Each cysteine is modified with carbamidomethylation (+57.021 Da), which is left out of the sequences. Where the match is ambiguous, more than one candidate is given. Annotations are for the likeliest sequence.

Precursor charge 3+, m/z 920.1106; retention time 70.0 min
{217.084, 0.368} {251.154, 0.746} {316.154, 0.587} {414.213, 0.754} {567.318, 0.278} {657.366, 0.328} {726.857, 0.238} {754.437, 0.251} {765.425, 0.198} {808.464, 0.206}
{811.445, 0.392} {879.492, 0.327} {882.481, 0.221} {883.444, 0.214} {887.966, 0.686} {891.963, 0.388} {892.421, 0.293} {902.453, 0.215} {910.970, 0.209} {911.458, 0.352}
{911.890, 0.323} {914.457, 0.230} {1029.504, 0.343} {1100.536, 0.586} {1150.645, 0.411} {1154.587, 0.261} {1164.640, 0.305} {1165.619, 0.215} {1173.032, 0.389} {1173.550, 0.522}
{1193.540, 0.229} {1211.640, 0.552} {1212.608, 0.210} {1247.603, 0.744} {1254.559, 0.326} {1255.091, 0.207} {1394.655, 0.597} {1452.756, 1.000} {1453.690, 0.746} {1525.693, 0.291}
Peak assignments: b2 = 251.154, b3 = 414.213, y13^2 = 726.857, y6 = 765.425, y20^2 = 1173.032, b20-18^2 = 1173.550, y21^2 = 1254.559
First choice: LHYPMVEYCIPTTSGEDVRDFTK (60%)
Measured neutral mass: 2757.310 Da

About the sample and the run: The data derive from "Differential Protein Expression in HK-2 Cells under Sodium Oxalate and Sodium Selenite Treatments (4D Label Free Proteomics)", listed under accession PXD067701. The biological material was derived from Homo sapiens. Sample details: strain: HK-2; material: cells. Protease used: trypsin. Mass spectrometer Q Exactive, fragmentation HCD.